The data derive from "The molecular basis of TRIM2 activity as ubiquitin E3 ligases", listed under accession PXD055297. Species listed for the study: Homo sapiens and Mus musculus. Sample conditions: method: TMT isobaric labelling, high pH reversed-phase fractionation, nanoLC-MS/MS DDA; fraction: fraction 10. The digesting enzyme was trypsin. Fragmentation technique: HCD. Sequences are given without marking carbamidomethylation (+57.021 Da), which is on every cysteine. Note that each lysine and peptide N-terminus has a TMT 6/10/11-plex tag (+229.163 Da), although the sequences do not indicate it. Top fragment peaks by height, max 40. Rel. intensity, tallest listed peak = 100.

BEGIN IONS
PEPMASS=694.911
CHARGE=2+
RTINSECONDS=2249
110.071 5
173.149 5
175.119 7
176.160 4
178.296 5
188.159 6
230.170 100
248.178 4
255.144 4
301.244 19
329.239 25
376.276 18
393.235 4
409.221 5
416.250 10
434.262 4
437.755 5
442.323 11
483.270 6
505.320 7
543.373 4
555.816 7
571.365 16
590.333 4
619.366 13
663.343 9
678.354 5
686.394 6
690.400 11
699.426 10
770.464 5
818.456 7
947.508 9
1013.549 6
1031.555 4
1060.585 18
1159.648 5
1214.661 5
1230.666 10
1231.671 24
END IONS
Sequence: VLEQANEK
ID confidence: 99%
Lower-ranked matches: none found
Modified residues: only the fixed ones
Explained intensity: 66%
Cleavages seen: 7 of 7
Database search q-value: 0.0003
Species: Mus musculus
Matched peaks: 376.276 = y1 | 505.320 = y2 | 619.366 = y3 | 690.400 = y4 | 818.456 = y5 | 947.508 = y6 | 1060.585 = y7 | 329.239 = b1 | 442.323 = b2 | 571.365 = b3 | 699.426 = b4 | 770.464 = b5 | 1013.549 = b7 | 301.244 = a1 | 543.373 = a3 | 686.394 = prec-NH3^2+ | 230.170 = whole tag